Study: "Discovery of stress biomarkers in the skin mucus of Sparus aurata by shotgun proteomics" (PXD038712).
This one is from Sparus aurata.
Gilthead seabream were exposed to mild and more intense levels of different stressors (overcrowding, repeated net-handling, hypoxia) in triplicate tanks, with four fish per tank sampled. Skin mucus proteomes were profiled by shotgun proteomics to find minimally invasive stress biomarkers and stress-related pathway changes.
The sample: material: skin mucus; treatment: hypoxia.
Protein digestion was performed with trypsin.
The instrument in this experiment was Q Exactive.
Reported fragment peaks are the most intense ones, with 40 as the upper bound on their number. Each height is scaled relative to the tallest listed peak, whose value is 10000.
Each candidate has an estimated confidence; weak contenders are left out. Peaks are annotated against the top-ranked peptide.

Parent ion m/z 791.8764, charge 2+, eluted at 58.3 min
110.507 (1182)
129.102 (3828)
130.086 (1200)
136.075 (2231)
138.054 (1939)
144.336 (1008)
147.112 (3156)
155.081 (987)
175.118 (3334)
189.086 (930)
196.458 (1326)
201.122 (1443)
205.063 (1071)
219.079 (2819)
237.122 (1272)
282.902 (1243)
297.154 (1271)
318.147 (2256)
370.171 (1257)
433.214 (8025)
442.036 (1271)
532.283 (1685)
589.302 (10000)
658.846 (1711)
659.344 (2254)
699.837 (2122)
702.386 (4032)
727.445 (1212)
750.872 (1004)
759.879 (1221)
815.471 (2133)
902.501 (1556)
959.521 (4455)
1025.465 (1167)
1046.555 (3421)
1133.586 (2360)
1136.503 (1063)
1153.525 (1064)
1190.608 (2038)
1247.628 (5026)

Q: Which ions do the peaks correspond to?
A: y1+ +R at 175.118, y5+ at 433.214, y6+ +V at 532.283, y7+ +G at 589.302, y8+ +I at 702.386, y9+ +L at 815.471, y10+ +S at 902.501, y11+ +G at 959.521, y12+ +S at 1046.555, y13+ +S at 1133.586, y14+ +G at 1190.608, y15+ +G at 1247.628, b2+ +TS at 189.086, prec-CH4SO++ at 759.879, internal-SL at 201.122, internal-M[+15.9949]G at 205.063

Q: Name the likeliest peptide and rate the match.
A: TSM[+15.9949]GGSSGSLIGVGGGSR
Est. probability: 0.99
Lower-ranked matches: nothing close

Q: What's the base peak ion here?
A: It is y7+ at m/z 589.302: the last 7 residues (GVGGGSR), charge 1+.